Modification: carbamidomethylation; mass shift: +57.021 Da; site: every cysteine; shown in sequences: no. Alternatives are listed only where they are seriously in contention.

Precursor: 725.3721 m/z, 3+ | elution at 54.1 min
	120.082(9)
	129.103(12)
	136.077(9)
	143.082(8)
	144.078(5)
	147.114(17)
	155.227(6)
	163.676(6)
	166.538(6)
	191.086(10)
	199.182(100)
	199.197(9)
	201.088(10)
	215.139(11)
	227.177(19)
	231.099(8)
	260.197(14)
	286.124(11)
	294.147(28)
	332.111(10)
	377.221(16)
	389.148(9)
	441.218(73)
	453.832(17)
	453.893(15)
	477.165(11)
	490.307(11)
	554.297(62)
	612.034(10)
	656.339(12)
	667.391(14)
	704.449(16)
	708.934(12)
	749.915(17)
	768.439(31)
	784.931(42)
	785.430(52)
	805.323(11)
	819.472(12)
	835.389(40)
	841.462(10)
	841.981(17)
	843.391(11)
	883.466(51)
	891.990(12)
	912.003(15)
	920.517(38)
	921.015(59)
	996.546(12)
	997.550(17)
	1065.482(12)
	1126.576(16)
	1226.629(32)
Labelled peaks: 147.114 = y1 | 294.147 = y2 | 441.218 = y3 | 554.297 = y4 | 667.391 = y5 | 768.439 = y6 | 883.466 = y7 | 996.546 = y8 | 1226.629 = y10 | 227.177 = b2 | 835.389 = b7 | 129.103 = y1-H2O | 377.221 = y3-CH4SO | 490.307 = y4-CH4SO | 199.182 = a2 | 215.139 = int(LT) | 231.099 = int(TE) | 332.111 = int(DES) | 120.082 = immonium F | 136.077 = immonium Y
Interpretation: IIDESYNLTELDTILFM(+15.99)K
Confidence: 99%
Mods: oxidation on M17
Observed mass: 2173.094 Da
Residues the ladder does not order: D3-N7, T9-E10

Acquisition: Species: Homo sapiens. Proteolysis was carried out with trypsin. Spectra were acquired by HCD fragmentation.